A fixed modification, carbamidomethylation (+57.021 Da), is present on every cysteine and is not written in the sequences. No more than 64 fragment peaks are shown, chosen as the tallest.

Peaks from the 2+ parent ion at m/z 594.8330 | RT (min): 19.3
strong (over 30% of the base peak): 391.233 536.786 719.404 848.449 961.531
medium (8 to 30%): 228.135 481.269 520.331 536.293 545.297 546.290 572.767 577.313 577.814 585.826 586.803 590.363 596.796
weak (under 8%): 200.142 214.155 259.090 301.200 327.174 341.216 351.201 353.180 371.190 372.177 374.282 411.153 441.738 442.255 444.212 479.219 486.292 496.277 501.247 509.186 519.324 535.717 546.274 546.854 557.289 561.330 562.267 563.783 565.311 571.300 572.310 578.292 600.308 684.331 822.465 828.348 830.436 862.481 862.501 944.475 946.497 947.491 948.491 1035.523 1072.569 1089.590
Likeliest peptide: VQIEEAKPFK
Probability correct: 99%
Formula: C55H89N13O16
Theoretical neutral mass: 1187.6550 Da
Backbone bonds with an ion: 7 of 9
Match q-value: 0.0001
Stretches of unproven order: P8-K10
Peak labels:
391.23 → y(3)
519.32 → y(4)
590.36 → y(5)
719.40 → y(6)
848.45 → y(7)
961.53 → y(8)
481.27 → y(8)^2
1089.59 → y(9)
545.30 → y(9)^2
228.14 → b(2)
341.22 → b(3)
351.20 → y(6)-H2O^2
830.44 → y(7)-H2O
1072.57 → y(9)-NH3
536.29 → y(9)-H2O^2
536.79 → y(9)-NH3^2
585.83 → parent-H2O^2
259.09 → int EE
353.18 → int QIE-H2O
371.19 → int QIE
372.18 → int IEE

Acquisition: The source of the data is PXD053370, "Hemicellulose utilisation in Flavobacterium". This sample is of Flavobacterium sp. F52 origin. Recorded for this sample: material: whole cells; medium: minimal A medium with glucose. The digesting enzyme was trypsin. The instrument in this experiment was Orbitrap Fusion.